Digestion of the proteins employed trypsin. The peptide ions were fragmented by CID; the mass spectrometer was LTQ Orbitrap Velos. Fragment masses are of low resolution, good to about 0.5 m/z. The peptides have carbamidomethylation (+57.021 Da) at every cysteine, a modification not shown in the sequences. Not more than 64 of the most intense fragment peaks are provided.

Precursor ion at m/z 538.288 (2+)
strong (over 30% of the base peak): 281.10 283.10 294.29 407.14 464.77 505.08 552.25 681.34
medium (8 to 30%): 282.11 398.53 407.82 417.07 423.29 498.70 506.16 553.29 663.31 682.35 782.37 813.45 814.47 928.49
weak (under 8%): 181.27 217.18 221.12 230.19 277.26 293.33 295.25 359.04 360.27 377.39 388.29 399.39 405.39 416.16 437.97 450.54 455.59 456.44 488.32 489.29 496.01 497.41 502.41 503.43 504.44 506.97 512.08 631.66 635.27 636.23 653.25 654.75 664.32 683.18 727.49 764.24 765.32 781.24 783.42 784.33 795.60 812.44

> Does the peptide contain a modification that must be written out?
Yes, the following: a SILAC label on K3 and a heavy SILAC label on R8.

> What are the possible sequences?
FDK(+4)EEEIR(+6), high, 99%

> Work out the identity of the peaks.
181.27: y1; 294.29: y2; 407.14: y6++; 423.29: y3; 464.77: y7++; 552.25: y4; 553.29: y4 isotope; 635.27: b5-H2O; 636.23: b5-NH3; 653.25: b5; 663.31: y5-H2O; 681.34: y5; 682.35: y5 isotope; 782.37: b6; 783.42: b6 isotope; 813.45: y6; 814.47: y6 isotope; 928.49: y7